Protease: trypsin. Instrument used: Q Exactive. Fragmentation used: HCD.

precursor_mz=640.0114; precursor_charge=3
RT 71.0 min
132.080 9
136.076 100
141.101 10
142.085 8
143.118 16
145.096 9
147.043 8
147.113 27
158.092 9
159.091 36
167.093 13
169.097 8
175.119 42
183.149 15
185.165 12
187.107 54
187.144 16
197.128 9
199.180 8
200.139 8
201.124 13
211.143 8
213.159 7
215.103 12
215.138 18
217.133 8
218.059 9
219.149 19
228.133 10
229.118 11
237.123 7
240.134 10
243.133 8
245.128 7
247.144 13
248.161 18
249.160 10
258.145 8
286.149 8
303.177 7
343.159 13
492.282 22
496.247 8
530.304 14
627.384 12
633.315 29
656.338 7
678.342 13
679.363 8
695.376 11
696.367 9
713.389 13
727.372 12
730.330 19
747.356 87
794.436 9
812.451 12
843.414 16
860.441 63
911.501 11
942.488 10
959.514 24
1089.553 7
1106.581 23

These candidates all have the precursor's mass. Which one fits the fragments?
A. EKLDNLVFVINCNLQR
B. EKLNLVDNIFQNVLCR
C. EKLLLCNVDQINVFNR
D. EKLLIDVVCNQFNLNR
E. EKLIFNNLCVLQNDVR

Answer: A
Matched b and y ion counts: 11 for A, 4 for B, 2 for C, 2 for D and 2 for E.

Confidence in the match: 0.99
Fragment annotation:
158.09,y(1)-NH3
175.12,y(1)
240.13,b(2)-H2O
258.15,b(2)
286.15,y(2)-NH3
303.18,y(2)
343.16,int(LDN)
530.30,y(4)
633.32,y(5)
695.38,b(6)-H2O
713.39,b(6)
730.33,y(6)-NH3
747.36,y(6)
794.44,b(7)-H2O
812.45,b(7)
843.41,y(7)-NH3
860.44,y(7)
942.49,b(8)-NH3
959.51,b(8)
1089.55,y(9)-NH3
1106.58,y(9)